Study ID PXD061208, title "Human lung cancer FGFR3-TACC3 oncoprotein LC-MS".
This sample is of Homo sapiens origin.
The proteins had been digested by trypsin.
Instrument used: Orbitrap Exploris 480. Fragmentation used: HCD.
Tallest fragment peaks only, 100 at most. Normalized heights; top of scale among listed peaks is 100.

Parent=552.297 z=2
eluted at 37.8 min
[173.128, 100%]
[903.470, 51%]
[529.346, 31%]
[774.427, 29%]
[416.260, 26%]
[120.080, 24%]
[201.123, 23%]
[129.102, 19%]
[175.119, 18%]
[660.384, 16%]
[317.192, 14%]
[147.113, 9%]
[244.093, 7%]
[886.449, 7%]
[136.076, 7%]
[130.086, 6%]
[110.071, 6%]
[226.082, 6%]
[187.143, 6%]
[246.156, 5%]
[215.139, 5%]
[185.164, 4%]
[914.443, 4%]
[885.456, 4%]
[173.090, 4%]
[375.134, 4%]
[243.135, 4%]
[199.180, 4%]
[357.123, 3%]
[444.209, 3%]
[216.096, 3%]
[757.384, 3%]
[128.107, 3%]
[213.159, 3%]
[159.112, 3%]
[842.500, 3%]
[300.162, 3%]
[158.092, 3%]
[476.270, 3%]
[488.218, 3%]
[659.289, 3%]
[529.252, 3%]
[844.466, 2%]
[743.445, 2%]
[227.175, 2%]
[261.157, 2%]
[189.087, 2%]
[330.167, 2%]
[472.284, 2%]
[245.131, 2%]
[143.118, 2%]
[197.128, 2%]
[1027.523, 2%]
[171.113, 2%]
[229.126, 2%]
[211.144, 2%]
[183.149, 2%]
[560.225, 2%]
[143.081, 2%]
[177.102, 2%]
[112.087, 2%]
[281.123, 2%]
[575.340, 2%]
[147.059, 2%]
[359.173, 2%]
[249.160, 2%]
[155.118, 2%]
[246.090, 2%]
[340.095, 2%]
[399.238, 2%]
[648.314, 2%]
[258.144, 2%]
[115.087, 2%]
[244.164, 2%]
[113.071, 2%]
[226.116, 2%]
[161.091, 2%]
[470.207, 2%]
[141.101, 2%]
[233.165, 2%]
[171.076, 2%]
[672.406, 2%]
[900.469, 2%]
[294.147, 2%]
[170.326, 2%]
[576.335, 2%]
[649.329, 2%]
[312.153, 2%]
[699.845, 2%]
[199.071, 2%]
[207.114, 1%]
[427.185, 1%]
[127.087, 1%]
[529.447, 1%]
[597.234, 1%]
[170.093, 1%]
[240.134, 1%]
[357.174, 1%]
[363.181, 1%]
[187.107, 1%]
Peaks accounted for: y1 at 175.119; y2 at 246.156; y3 at 317.192; y4 at 416.260; y5 at 529.346; y6 at 660.384; y7 at 774.427; y8 at 903.470; b2 at 201.123; b3 at 330.167; b4 at 444.209; y1-NH3 at 158.092; y2-NH3 at 229.126; y3-NH3 at 300.162; y4-NH3 at 399.238; y8-H2O at 885.456; y8-NH3 at 886.449; b3-H2O at 312.153; b4-NH3 at 427.185; a2 at 173.128; int(AA-CO) at 115.087; int(AA) at 143.081; int(VA-CO) at 143.118; int(VA) at 171.113; int(LV-CO) at 185.164; int(LV) at 213.159; int(IE-CO) at 215.139; int(EN-CO) at 216.096; int(EN-H2O) at 226.082; int(IE) at 243.135; int(EN) at 244.093; int(ML) at 245.131; int(NM) at 246.090; int(ENM-H2O) at 357.123; int(IEN) at 357.174; int(NML) at 359.173; int(ENM) at 375.134; int(IENM) at 488.218; immonium R-NH3 at 112.087
Sequence: SIENMLVAAR, very high, 99%
PTMs: none
Elemental formula: C46H82N14O15S
Theoretical neutral mass: 1102.5805 Da
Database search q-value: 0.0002
Species: Homo sapiens
Measured neutral mass: 1102.579 Da